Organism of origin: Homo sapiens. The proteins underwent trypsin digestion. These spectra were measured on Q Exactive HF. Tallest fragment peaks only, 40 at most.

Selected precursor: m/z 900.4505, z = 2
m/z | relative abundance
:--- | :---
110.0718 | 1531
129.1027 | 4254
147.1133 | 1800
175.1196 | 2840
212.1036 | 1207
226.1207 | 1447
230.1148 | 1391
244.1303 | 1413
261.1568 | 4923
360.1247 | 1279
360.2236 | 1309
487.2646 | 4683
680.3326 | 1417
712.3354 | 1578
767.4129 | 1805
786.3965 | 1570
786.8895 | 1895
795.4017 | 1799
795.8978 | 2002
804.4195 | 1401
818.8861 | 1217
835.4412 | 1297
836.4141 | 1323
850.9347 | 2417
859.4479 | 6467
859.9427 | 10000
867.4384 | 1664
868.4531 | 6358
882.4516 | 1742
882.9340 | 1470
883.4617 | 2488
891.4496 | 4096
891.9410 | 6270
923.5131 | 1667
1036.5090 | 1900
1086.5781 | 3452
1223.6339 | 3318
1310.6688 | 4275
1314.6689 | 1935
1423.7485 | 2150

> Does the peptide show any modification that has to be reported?
Yes, list oxidation on M3.

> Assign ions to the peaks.
110.0718 imm(H) | 129.1027 y1-H2O | 147.1133 y1 | 212.1036 b2-H2O | 230.1148 b2 | 244.1303 y2-NH3 | 261.1568 y2 | 360.1247 b3-NH3 | 360.2236 y3 | 712.3354 b11-NH3++ | 767.4129 y6 | 804.4195 y13-CH4SO++ | 818.8861 b13-NH3++ | 836.4141 y13++ | 868.4531 p-CH4SO++ | 891.4496 p-H2O++ | 891.9410 p-NH3++ | 923.5131 y7 | 1086.5781 y8 | 1223.6339 y9 | 1310.6688 y10 | 1423.7485 y11

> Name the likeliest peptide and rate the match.
QTM(+15.99)LSHYRPFYVNK - 99%

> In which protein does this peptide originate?
Tripartite motif-containing protein 29 (TRIM29, Q14134), residues 565 to 578.

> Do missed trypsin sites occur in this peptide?
None present.

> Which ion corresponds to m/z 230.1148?
At m/z 230.1148 the ion is b2, which denotes the first 2 residues (QT), charge 1+.